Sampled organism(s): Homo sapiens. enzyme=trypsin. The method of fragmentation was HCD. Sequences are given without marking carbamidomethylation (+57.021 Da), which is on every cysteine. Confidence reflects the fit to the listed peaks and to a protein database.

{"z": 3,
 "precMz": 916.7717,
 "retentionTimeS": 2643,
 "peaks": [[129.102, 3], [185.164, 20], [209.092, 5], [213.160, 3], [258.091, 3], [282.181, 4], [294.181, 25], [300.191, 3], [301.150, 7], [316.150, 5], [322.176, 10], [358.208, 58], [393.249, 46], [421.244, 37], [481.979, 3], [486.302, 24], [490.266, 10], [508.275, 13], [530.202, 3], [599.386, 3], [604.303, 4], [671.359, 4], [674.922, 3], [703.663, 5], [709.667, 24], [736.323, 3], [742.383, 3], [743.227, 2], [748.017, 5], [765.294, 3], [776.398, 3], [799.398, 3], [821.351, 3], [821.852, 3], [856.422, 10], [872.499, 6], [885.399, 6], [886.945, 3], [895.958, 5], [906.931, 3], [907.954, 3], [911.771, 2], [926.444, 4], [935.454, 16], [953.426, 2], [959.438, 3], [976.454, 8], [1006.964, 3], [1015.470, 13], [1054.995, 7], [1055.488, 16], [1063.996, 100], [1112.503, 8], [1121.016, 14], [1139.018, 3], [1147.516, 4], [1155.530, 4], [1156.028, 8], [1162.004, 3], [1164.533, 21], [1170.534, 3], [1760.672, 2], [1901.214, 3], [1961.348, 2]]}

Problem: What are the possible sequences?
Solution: (-17.03)-QPIVSNPCGTNNGGCSHLCLIKPGGK
Estimated confidence: 0.99
Other possibilities: -

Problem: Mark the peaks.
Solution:
mz,ion
1063.996,y20++
358.208,y4+
393.249,a4+
421.244,b4+
294.181,a3+
486.302,y5+
1164.533,y22++
185.164,internal-IV-CO
1055.488,y20-NH3++
935.454,y18++
1121.016,y21++
508.275,b5+
1015.470,y19++
856.422,y16++
490.266,b5-H2O+
322.176,b3+
1112.503,y21-NH3++
1156.028,y22-NH3++
1054.995,y20-H2O++
301.150,internal-VSN
872.499,y8+
209.092,b2+
1155.530,y22-H2O++
604.303,b6-H2O+
282.181,internal-IVS-H2O
926.444,y18-H2O++
213.160,internal-IV
799.398,y15++
1006.964,y19-NH3++
129.102,y1-H2O+
258.091,internal-PC
599.386,y6+
300.191,internal-IVS
742.383,y14++
530.202,internal-PCGTN

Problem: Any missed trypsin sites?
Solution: None.

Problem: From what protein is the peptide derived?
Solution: Low-density lipoprotein receptor-related protein 2 (LRP2, P98164), residues 3462 to 3487.

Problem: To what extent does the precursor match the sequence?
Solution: Calculation gives m/z 916.7720, hence an error of -0.3 ppm.